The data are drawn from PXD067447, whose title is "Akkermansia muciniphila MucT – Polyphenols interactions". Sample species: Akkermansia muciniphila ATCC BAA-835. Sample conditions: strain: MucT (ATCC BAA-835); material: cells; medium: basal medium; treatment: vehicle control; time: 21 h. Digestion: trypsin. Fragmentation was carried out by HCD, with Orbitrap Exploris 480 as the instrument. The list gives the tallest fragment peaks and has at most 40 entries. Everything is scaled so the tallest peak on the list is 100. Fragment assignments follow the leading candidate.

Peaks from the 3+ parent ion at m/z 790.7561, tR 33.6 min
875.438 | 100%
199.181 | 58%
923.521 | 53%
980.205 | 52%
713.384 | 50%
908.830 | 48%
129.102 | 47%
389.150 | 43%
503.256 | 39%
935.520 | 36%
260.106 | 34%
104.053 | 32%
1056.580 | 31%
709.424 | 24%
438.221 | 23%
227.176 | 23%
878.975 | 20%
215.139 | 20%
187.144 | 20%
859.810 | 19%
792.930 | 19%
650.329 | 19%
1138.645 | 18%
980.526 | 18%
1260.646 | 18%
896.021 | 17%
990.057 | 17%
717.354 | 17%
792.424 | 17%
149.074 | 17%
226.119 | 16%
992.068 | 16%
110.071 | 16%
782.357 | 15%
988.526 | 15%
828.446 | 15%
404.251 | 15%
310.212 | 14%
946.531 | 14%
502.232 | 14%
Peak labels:
mz,ion
104.053,imm(M)
260.106,b2
389.150,b3
438.221,y8 2+
502.232,b4
503.256,y5
650.329,y6
792.424,y15 2+
792.930,y15 2+ 13C
875.438,y8
988.526,y9
Possible sequences:
#1 MQEILTAPVKAAELPQFPGSSR - 90%
Mods: none | Precursor error: +2.2 ppm | Bond coverage: 8 of 21 | Residues the ladder does not order: M1-Q2, L5-A7, P8-E13, P15-Q16, P18-R22